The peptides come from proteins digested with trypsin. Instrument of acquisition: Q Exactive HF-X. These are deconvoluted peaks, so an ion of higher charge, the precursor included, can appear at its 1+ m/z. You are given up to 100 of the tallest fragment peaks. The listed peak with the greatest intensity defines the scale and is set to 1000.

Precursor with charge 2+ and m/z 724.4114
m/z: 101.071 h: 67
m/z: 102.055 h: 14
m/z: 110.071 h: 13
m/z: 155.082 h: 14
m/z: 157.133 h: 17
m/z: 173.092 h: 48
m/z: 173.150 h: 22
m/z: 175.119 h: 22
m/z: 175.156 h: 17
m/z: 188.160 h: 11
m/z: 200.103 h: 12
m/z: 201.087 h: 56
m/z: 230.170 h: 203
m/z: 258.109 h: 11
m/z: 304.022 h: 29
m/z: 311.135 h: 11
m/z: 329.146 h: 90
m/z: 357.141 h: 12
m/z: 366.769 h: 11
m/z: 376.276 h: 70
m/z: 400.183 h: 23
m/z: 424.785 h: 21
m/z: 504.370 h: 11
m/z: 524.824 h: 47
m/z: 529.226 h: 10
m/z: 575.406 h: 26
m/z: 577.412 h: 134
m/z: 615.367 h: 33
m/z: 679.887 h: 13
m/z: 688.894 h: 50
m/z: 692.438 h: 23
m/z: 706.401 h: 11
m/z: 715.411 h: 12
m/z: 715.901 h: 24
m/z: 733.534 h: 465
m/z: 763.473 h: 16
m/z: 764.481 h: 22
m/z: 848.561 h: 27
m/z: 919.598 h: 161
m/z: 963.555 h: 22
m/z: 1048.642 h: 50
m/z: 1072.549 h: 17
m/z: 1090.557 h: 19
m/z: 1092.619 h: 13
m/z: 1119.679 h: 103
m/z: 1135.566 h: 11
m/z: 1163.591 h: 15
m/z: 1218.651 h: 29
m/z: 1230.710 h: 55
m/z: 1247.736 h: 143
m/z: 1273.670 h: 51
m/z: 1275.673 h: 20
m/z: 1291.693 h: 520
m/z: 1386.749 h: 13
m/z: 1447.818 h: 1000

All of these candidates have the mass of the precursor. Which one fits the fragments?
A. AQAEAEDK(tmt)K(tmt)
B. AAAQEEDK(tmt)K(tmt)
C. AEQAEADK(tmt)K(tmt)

C: AEQAEADK(tmt)K(tmt). For the b and y ions, the match counts are 9 for A, 5 for B and 14 for C.

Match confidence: 0.99
Fragment matches: imm. Q 101.071, imm. E 102.055, a2+ 173.092, b2+ 201.087, tag ion 230.170, b3-H2O+ 311.135, b3+ 329.146, y1+ 376.276, b4+ 400.183, y5++ 524.824, b5+ 529.226, y7-H2O++ 615.367, y8-H2O++ 679.887, y8++ 688.894, precursor-H2O++ 715.411, precursor-NH3++ 715.901, y2+ 733.534, y3+ 848.561, y4+ 919.598, y5+ 1048.642, b8+ 1072.549, y6+ 1119.679, y7-NH3+ 1230.710, y7+ 1247.736, precursor+ 1447.818